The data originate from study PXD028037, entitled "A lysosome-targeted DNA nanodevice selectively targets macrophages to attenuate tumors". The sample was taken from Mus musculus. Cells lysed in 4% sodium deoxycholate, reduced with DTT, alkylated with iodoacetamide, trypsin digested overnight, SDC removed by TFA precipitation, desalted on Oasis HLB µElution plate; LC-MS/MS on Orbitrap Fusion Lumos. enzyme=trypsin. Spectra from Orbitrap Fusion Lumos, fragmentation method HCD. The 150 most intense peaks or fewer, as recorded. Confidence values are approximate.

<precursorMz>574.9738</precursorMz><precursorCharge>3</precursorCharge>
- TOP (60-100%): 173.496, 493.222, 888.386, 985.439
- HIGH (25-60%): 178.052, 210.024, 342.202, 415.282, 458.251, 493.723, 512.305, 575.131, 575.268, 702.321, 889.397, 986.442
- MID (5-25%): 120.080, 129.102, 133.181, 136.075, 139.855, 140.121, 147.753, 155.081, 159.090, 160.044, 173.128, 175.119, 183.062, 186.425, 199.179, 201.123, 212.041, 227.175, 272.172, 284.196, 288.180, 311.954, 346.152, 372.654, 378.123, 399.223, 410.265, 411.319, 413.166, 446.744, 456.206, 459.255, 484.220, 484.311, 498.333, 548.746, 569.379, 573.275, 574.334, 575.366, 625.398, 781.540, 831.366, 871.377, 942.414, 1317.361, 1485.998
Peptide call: ILDIIGLPGEEDWPR
Conf.: 99%
Next best: none
Modified residues: none
Chemical formula: C79H123N19O24
Precursor mass error: +0.4 ppm
Bonds covered: 11 of 14
Species: Mus musculus
Precursor neutral mass: 1721.900 Da
Peak annotations: y1 +R = 175.119; y2 +P = 272.172; y3 +W = 458.251; y4 +D = 573.275; y5 +E = 702.321; y6 +E = 831.366; y7 +G = 888.386; y8 +P = 985.439; y8²⁺ = 493.222; b2 +IL = 227.175; b3 +D = 342.202; b6 +IIG = 625.398; y8-H2O²⁺ = 484.220; a2 = 199.179; int PG = 155.081; int IIG = 284.196; int DIIG = 399.223; int PGEE = 413.166; Imm-W = 159.090; y3 M+1 = 459.255; y8²⁺ M+1 = 493.723; y7 M+1 = 889.397; y8 M+1 = 986.442